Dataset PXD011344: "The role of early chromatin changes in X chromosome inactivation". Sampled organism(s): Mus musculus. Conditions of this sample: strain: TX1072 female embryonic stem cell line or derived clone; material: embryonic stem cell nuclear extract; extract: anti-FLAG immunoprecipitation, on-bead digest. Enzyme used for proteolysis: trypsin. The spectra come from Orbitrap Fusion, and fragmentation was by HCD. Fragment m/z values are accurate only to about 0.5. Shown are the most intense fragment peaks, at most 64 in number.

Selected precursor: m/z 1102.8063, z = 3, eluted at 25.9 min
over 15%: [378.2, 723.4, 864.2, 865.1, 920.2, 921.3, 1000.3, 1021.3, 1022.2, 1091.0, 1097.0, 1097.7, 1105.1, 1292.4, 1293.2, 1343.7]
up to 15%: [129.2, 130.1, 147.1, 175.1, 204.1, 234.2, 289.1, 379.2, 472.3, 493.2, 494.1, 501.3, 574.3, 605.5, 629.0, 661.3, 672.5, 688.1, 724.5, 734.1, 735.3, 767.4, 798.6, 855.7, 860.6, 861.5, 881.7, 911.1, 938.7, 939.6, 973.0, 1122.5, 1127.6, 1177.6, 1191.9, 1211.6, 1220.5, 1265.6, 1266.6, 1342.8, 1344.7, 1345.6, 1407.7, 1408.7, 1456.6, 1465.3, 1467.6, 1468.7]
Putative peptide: RSTGVSFWTQDSDEN[Deamidated]EQERQSDTEDGSSK (tentative, 45%); or RSTGVSFWTQDSDENEQ[Deamidated]ERQSDTEDGSSK (speculative, 30%); or RSTGVSFWTQDSDENEQERQ[Deamidated]SDTEDGSSK (speculative, 10%); or RSTGVSFWTQDSDENEQERQSDTEDGSSK at M+1 (speculative, 5%)
Protein: Protein phosphatase 1 regulatory subunit 12A (Ppp1r12a, Q9DBR7)
Species: Mus musculus
Precursor neutral mass: 3305.397 Da
Labelled peaks, taking the likeliest candidate: y1 at 147.1 | y2 at 234.2 | y4 at 378.2 | y5 at 493.2 | y7 at 723.4 | y11++ at 605.5 | y18++ at 1021.3 | b5 at 501.3 | b7 at 735.3 | b11 at 1265.6 | b13 at 1467.6 | b19++ at 1127.6 | b20++ at 1191.9 | b22++ at 1292.4 | b24++ at 1407.7 | b24+++ at 938.7 | b25++ at 1465.3 | a1 at 129.2 | a10 at 1122.5 | precursor-H2O+++ at 1097.0 | y4 isotope at 379.2 | y5 isotope at 494.1 | y7 isotope at 724.5 | b11 isotope at 1266.6 | b13 isotope at 1468.7